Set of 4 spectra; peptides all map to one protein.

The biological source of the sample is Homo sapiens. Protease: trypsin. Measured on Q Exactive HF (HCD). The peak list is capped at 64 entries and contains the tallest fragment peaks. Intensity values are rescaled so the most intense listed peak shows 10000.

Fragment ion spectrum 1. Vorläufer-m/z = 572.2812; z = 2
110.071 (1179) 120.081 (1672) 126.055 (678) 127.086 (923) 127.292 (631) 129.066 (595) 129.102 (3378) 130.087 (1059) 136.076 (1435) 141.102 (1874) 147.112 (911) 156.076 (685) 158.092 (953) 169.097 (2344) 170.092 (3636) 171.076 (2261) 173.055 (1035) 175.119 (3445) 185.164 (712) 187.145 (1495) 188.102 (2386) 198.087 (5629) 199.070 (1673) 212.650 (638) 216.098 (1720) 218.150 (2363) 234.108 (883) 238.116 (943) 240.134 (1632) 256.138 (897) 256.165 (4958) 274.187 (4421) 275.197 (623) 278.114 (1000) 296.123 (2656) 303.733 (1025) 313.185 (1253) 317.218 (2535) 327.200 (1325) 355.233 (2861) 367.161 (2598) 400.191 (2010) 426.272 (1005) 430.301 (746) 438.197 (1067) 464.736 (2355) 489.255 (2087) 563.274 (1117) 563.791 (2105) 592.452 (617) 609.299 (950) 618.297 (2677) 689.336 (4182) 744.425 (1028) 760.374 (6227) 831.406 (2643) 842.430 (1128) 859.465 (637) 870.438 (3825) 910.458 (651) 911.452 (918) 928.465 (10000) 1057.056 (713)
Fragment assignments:
175.119,y1 +R
489.255,y3 +QW
618.297,y4 +E
689.336,y5 +A
760.374,y6 +A
831.406,y7 +A
928.465,y8 +P
464.736,y8++
216.098,b2 +QS
158.092,y1-NH3
910.458,y8-H2O
198.087,b2-H2O
199.070,b2-NH3
296.123,b3-NH3
367.161,b4-NH3
438.197,b5-NH3
188.102,a2
563.274,precursor-H2O++
141.102,int. PA-CO
169.097,int. PA
240.134,int. PAA
Candidates, best first:
* QSPAAAEQWR (confidence 99%)

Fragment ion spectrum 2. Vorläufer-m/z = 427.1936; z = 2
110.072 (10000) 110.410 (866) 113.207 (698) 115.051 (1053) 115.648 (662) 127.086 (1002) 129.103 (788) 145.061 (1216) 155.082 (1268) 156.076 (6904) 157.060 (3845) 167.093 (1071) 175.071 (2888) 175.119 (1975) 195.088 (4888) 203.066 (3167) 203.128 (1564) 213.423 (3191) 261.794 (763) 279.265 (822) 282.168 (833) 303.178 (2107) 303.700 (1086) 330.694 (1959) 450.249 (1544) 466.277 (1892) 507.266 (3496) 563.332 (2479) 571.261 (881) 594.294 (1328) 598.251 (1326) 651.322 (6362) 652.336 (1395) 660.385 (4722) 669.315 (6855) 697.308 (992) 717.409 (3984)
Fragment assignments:
175.119,y1 +R
303.178,y3 +GA
450.249,y4 +F
507.266,y5 +G
594.294,y6 +S
651.322,y7 +G
203.066,b2 +SD
175.071,a2
Candidates, best first:
* SDGSGFGAR (confidence 99%)

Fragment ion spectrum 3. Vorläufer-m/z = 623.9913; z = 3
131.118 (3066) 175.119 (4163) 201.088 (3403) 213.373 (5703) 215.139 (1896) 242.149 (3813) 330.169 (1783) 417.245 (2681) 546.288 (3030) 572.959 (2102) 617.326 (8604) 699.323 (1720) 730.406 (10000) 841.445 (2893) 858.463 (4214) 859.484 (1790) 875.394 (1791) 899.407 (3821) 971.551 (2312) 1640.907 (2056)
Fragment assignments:
175.119,y1 +R
417.245,y3 +LE
546.288,y4 +E
617.326,y5 +A
730.406,y6 +L
858.463,y7 +Q
971.551,y8 +L
242.149,b2 +LQ
699.323,b7
899.407,b9 +AE
841.445,y7-NH3
201.088,int. AE
Candidates, best first:
* LQGAEEAAELQLAELER (confidence 99%)

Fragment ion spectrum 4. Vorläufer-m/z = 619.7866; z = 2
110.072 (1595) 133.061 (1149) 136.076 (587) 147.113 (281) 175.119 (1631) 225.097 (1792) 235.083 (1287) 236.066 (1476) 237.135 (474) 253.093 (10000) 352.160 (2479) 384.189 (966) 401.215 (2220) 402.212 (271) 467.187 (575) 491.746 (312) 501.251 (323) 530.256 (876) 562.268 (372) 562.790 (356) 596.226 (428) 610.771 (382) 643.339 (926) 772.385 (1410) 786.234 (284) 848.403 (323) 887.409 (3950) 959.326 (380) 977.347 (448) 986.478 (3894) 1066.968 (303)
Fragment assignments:
175.119,y1 +R
401.215,y3 +PE
530.256,y4 +E
643.339,y5 +L
772.385,y6 +E
887.409,y7 +D
986.478,y8 +V
562.268,y9++ +H
253.093,b2 +DH
352.160,b3 +V
467.187,b4 +D
596.226,b5 +E
384.189,y3-NH3
235.083,b2-H2O
225.097,a2
237.135,int. HV
110.072,imm. H
Candidates, best first:
* DHVDELEPER (confidence 99%)

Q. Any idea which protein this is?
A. Pericentrin (PCNT, O95613).